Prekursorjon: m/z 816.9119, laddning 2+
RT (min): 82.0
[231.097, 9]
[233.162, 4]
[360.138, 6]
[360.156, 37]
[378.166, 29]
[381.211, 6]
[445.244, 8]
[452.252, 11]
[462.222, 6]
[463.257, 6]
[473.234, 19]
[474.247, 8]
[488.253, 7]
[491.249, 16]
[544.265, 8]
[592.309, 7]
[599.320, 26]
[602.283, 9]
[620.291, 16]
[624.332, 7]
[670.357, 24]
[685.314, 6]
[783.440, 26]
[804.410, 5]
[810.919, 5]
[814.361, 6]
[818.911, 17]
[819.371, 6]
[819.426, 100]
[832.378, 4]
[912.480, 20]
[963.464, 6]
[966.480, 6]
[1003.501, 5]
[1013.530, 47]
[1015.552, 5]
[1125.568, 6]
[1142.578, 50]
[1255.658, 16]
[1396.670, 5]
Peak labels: -
Candidates: unknown

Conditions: Taxon: Adineta vaga. Proteins were subjected to digestion with trypsin. These spectra were measured on timsTOF Pro.